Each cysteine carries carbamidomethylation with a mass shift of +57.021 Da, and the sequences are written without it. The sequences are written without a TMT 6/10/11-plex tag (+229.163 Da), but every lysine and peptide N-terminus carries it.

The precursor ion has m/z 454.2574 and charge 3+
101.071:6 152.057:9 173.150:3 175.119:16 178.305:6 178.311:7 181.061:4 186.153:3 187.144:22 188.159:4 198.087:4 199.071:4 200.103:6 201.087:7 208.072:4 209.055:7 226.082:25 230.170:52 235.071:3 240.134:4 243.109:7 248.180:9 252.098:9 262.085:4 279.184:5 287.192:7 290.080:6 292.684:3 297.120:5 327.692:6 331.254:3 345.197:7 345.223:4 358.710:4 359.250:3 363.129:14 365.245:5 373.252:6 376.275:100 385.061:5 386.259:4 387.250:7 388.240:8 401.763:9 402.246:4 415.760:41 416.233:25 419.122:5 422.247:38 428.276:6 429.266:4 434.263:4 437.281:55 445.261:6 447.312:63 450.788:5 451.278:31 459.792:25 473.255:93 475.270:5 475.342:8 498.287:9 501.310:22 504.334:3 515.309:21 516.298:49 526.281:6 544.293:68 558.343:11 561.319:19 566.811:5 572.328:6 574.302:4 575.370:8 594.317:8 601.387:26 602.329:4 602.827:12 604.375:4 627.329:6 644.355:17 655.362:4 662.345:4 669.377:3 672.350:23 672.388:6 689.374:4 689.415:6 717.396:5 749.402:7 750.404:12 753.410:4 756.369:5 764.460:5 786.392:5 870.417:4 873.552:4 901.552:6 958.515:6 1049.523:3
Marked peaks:
  376.275 y1 +K
  447.312 y2 +A
  575.370 y3 +Q
  689.415 y4 +N
  287.192 b1 +G
  416.233 b2 +E
  473.255 b3 +G
  544.293 b4 +A
  672.350 b5 +Q
  786.392 b6 +N
  359.250 y1-NH3
  558.343 y3-NH3
  672.388 y4-NH3
  526.281 b4-H2O
  388.240 a2
  445.261 a3
  516.298 a4
  644.355 a5
  101.071 immonium Q
  230.170 cleaved tag
Candidate peptides:
1. GEGAQNQAK (confident)
Mods: only the fixed ones
Formula: C51[13C]8H99N15[15N]2O19
Theoretical neutral mass: 1359.7512 Da
Share of listed intensity explained: 44%
Cleavages seen: 8 of 8
Source protein: Ribosome-binding protein 1 (Rrbp1, Q99PL5)
Neutral mass: 1359.750 Da
Order not fixed by the main ion series: none

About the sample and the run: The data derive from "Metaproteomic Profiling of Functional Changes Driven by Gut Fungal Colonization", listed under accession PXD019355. The sample originates from Mus musculus. Protease: trypsin. For these measurements the instrument was Orbitrap Fusion Lumos and fragmentation was done by HCD.